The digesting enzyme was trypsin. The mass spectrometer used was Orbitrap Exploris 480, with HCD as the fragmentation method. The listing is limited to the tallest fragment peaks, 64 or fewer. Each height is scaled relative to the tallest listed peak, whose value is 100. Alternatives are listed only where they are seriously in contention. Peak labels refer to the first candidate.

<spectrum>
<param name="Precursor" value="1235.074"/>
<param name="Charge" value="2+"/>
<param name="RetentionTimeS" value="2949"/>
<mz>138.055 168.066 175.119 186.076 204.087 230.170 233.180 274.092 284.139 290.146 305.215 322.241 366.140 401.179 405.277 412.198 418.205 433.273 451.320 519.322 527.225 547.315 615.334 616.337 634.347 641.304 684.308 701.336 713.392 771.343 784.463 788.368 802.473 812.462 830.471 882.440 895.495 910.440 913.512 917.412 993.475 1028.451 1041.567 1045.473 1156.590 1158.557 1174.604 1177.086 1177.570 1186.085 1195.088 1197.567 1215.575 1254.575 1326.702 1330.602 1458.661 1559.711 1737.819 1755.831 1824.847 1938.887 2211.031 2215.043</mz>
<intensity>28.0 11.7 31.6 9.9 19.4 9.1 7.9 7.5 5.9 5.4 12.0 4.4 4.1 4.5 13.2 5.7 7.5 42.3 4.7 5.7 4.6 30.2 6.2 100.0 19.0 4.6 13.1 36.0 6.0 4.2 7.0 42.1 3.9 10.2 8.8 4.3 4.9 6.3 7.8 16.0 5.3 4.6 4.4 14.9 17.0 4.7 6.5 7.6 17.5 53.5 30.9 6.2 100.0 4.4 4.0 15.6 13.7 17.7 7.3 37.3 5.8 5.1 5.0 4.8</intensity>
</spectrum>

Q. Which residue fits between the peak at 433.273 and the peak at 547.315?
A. Difference 114.042, in line with asparagine (N) (residue mass 114.043).

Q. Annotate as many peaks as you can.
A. 175.12 = y1 +R; 290.15 = y2 +D; 418.21 = y3 +Q; 701.34 = y5 +PW; 788.37 = y6 +S; 917.41 = y7 +E; 1045.47 = y8 +Q; 1158.56 = y9 +I; 1215.58 = y10 +G; 1330.60 = y11 +D; 1458.66 = y12 +Q; 1559.71 = y13 +T; 1755.83 = y15 +PV; 433.27 = b1 +[TMTpro]-Q; 547.32 = b2 +N; 910.44 = b5 +S[Phospho]PV; 1254.58 = b8 +TQD; 401.18 = y3-17; 684.31 = y5-17; 771.34 = y6-17; 1028.45 = y8-17; 1197.57 = y10-18; 1737.82 = y15-18; 1824.85 = y16-98; 1938.89 = y17-98; 616.34 = b3-98; 713.39 = b4-98; 812.46 = b5-98; 913.51 = b6-98; 993.48 = b6-18; 1041.57 = b7-98; 1156.59 = b8-98; 1326.70 = b10-98; 405.28 = a1; 519.32 = a2; 882.44 = a5; 1186.09 = precursor-98^2+; 284.14 = PW internal; 412.20 = PWQ internal; 527.23 = PWQD internal; 305.22 = intact tag

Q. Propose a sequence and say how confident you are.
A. [TMTpro]-QNS[Phospho]PVTQDGIQESPWQDR [99%]

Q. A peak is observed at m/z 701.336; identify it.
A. The signal at m/z 701.336 corresponds to y5, namely the last 5 residues (PWQDR), charge 1+.

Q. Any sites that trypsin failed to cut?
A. None were missed.

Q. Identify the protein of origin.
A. Breast cancer anti-estrogen resistance protein 3 (BCAR3, O75815), residues 81 to 98.